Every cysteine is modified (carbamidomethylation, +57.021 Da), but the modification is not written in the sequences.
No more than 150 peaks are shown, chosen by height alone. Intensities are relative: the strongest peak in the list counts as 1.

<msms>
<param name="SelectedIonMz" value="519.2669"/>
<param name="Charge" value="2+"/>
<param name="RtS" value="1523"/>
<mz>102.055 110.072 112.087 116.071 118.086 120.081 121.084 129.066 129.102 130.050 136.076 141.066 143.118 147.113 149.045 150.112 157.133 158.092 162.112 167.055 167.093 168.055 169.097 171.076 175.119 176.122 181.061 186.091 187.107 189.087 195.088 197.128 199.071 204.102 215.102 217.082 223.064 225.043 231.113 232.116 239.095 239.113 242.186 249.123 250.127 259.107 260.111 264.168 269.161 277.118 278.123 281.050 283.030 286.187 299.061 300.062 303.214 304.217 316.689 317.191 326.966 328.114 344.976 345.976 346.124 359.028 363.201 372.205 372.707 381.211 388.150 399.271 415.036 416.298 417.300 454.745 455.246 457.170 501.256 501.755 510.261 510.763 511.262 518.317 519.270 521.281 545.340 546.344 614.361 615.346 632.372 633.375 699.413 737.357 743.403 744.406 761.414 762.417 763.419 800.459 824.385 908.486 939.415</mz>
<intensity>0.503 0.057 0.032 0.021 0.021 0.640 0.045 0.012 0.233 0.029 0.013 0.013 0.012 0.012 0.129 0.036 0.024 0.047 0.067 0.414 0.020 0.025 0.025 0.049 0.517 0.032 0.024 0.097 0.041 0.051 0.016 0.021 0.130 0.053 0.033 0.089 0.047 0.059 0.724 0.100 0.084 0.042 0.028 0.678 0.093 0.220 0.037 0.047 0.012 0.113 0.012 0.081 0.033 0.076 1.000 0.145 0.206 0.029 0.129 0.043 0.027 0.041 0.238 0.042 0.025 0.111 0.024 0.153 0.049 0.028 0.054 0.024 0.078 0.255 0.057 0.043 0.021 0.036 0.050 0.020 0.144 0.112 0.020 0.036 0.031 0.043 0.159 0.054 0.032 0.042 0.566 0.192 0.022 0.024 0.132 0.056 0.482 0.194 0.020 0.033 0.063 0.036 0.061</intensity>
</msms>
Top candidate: EFESEIKR (99%)
Elemental formula: C45H72N12O16
Error: +0.3 ppm
Intensity explained: 59%
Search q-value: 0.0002
Source protein: Sec-independent protein translocase protein TatA (tatA, Q31RR1)
Position in protein: 47-54
Stretches of unproven order: none
Interpreted peaks:
175.119	y1
303.214	y2
416.298	y3
545.340	y4
632.372	y5
316.689	y5++
761.414	y6
381.211	y6++
908.486	y7
454.745	y7++
277.118	b2
158.092	y1-NH3
286.187	y2-NH3
399.271	y3-NH3
264.168	y4-H2O++
614.361	y5-H2O
615.346	y5-NH3
743.403	y6-H2O
372.205	y6-H2O++
259.107	b2-H2O
388.150	b3-H2O
102.055	a1
249.123	a2
510.261	p-H2O++
519.270	p++
189.087	internal ES-CO
199.071	internal ES-H2O
217.082	internal ES
242.186	internal IK
328.114	internal ESE-H2O
346.124	internal ESE
112.087	imm R-NH3
120.081	imm F
121.084	imm F isotope
176.122	y1 isotope
250.127	a2 isotope
260.111	b2-H2O isotope
278.123	b2 isotope
304.217	y2 isotope
317.191	y5++ isotope
372.707	y6-H2O++ isotope
417.300	y3 isotope
455.246	y7++ isotope
510.763	p-H2O++ isotope
511.262	p-H2O++ 2nd isotope
546.344	y4 isotope
633.375	y5 isotope
744.406	y6-H2O isotope
762.417	y6 isotope
763.419	y6 2nd isotope

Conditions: The specimen is from Synechococcus elongatus PCC 7942 = FACHB-805. Experimental condition: strain: PCC 7942; material: isolated thylakoid membranes; genotype: wild type; medium: BG11; treatment: growth light (40 µmol photons m-2 s-1); time: 14 days. Protease used: trypsin. The measurements were made on Q Exactive.